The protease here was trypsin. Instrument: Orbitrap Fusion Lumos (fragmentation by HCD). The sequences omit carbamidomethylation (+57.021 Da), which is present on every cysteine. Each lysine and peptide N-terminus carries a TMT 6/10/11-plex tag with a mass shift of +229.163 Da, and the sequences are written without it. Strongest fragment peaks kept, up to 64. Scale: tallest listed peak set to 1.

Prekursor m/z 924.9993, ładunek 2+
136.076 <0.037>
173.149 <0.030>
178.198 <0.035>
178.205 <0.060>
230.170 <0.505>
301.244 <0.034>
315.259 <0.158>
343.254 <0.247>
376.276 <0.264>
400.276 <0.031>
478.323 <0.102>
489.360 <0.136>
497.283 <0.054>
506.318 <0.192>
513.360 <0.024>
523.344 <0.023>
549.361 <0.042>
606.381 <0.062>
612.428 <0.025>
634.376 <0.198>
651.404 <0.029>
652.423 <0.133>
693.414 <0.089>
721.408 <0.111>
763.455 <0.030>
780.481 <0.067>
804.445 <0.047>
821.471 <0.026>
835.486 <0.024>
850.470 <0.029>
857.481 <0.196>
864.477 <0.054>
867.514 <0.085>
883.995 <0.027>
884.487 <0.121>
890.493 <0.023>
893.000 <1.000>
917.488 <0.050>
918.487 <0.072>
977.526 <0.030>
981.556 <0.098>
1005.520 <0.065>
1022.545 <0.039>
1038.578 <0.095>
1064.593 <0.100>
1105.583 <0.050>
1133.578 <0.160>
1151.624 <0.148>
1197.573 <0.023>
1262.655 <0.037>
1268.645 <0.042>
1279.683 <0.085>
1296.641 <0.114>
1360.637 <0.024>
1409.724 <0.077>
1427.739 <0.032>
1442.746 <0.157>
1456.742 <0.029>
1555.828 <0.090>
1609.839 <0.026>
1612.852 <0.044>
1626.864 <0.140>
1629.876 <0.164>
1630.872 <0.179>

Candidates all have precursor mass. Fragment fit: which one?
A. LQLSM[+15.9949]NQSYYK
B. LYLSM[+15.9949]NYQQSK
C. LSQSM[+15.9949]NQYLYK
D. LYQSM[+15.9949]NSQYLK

LYQSM[+15.9949]NSQYLK, listed as D. For the b and y ions, the match counts are 3 for A, 3 for B, 4 for C and 12 for D.

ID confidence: 99%
Explained peaks: 136.076 imm. Y, 230.170 intact tag, 315.259 a1, 343.254 b1, 376.276 y1, 478.323 a2, 489.360 y2, 506.318 b2, 606.381 a3, 634.376 b3, 652.423 y3, 693.414 a4, 721.408 b4, 763.455 y4-NH3, 780.481 y4, 804.445 b5-CH4SO, 867.514 y5, 893.000 prec-CH4SO++, 918.487 b6-CH4SO, 981.556 y6, 1005.520 b7-CH4SO, 1064.593 y7-CH4SO, 1133.578 b8-CH4SO, 1151.624 y8-CH4SO, 1197.573 b8, 1279.683 y9-CH4SO, 1296.641 b9-CH4SO, 1360.637 b9, 1409.724 b10-CH4SO, 1442.746 y10-CH4SO